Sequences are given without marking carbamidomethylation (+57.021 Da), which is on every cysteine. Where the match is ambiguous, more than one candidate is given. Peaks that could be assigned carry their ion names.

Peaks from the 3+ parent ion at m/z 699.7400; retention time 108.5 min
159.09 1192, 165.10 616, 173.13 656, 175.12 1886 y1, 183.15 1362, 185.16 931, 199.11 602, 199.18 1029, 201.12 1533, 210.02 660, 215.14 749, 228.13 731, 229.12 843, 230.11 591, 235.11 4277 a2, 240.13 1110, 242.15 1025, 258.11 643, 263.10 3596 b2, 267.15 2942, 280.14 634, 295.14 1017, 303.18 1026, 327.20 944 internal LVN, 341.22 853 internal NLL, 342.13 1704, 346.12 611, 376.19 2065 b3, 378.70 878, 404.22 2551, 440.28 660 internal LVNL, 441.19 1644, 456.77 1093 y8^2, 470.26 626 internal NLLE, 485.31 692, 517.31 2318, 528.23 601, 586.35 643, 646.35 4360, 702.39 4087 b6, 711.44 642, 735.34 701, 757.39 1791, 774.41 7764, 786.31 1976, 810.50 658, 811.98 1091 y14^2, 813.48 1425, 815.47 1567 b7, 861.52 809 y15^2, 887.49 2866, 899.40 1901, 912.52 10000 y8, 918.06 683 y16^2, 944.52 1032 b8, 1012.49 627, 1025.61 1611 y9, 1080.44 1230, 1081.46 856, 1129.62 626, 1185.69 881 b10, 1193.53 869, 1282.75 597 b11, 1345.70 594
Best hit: DFLVNLLEKLPIGTQQIR, probability 98%
Modified residues: none
Chemical formula: C96H161N25O27
Theoretical neutral mass: 2096.1994 Da
Error: -0.6 ppm
Cleavages seen: 10 of 17
Protein: Collagen alpha-3(VI) chain (COL6A3, P12111)
Neutral mass: 2096.198 Da
Residues whose order the peaks leave open: D1-F2, N5-L6, I12-I17

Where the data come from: The sample originates from Homo sapiens. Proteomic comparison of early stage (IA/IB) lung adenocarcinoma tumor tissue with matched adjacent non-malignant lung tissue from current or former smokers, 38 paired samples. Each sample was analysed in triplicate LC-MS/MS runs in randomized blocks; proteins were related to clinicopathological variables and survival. Sample details: material: lung tissue; clinical group: adjacent non-malignant lung tissue; method: nanoLC-MS/MS, Q Exactive Plus, data-dependent, label-free. Note that fragmentation was by HCD.